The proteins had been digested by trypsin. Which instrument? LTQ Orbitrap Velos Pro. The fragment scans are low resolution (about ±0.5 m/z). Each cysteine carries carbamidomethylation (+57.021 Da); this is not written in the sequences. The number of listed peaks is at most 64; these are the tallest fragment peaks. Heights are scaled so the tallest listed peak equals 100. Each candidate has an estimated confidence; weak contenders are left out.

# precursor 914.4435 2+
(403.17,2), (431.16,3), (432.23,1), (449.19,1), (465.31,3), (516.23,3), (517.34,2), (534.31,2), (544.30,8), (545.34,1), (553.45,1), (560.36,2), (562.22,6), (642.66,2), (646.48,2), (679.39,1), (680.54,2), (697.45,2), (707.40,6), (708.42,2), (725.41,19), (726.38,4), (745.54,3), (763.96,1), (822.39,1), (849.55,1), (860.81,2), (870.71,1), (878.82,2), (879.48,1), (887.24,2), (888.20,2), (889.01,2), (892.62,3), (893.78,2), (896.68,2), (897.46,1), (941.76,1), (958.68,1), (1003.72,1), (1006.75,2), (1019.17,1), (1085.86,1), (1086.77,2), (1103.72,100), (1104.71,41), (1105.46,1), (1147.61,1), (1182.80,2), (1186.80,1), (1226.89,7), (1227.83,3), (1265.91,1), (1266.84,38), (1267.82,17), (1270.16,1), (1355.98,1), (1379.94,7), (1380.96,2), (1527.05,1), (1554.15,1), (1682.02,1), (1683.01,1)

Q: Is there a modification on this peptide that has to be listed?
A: None.

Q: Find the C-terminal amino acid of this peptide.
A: Lysine, symbol K.

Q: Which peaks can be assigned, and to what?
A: 646.48 (y5), 745.54 (y6), 892.62 (y7), 1006.75 (y8), 1103.72 (y9), 1266.84 (y10), 1379.94 (y11), 562.22 (b5), 725.41 (b6), 1182.80 (b10), 431.16 (b4-H2O), 544.30 (b5-H2O), 707.40 (b6-H2O), 697.45 (a6), 432.23 (b4-H2O 13C), 545.34 (b5-H2O 13C), 708.42 (b6-H2O 13C), 726.38 (b6 13C), 893.78 (y7 13C), 1104.71 (y9 13C), 1267.82 (y10 13C), 1380.96 (y11 13C)

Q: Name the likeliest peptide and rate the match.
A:
#1 EGDFLYPNFVEEIQK - very high